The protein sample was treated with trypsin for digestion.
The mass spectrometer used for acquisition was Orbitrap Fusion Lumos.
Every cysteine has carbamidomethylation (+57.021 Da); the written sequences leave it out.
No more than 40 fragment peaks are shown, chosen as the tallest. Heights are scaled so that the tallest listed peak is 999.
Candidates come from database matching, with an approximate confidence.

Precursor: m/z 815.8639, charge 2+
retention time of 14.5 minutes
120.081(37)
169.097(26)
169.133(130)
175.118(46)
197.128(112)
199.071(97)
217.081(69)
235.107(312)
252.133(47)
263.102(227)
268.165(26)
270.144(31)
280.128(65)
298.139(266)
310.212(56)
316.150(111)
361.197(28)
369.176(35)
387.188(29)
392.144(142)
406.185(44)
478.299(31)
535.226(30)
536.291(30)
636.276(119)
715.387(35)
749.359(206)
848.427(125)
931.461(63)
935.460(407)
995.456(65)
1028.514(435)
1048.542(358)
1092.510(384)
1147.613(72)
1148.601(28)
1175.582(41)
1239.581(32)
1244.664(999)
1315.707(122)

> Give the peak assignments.
mz,ion
1028.514,y9-CH4SO
1092.510,y9
235.107,a2
263.102,b2
392.144,b3
995.456,y8
931.461,y8-CH4SO
175.118,y1
1175.582,y10-CH4SO
120.081,imm F
715.387,y6-CH4SO
1239.581,y10
361.197,y2

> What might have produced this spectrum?
DFEFPSEM(+15.99)TGIWR
Match confidence: 0.99

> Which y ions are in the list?
y1, y2, y8, y9 and y10.

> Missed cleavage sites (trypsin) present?
Zero missed sites.

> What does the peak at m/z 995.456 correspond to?
Identity of m/z 995.456: y8 - the last 8 residues (SEMTGIWR), charge 1+.

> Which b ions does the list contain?
b2 and b3.